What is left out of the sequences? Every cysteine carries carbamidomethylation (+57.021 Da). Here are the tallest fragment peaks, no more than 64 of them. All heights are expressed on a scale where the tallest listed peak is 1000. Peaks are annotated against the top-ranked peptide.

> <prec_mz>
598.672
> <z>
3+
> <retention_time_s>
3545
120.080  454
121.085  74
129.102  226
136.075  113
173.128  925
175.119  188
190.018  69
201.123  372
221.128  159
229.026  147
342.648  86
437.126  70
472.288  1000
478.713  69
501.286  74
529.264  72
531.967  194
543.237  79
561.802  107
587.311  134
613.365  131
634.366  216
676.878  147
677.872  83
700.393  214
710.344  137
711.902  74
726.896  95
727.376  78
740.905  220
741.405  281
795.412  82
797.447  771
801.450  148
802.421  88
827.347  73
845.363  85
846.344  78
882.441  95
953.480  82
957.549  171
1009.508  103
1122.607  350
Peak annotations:
* 175.119 = y1 +R
* 472.288 = y4 +PIS
* 587.311 = y5 +D
* 700.393 = y6 +I
* 676.878 = y11++
* 740.905 = y12++ +Q
* 797.447 = y13++ +L
* 531.967 = y13+++
* 201.123 = b2 +TV
* 957.549 = b8
* 801.450 = b14-H2O++
* 173.128 = a2
* 136.075 = Y immonium
* 741.405 = y12++ isotope
Proposed peptides:
* TVLQYRPVHIDPISR 99%
Elemental formula: C81H132N24O22
Calculated mass: 1792.9948 Da
Bond coverage: 8 of 14
Order not fixed by the main ion series: T1-V2, Y5-V8, P12-S14

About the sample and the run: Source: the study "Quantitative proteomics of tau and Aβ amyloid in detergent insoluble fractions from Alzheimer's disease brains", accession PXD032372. The sample material stems from Homo sapiens. Conditions of this sample: material: frontal cortex; clinical group: Alzheimer's disease. Protease used: trypsin. Instrument: Orbitrap Eclipse; fragmentation: HCD.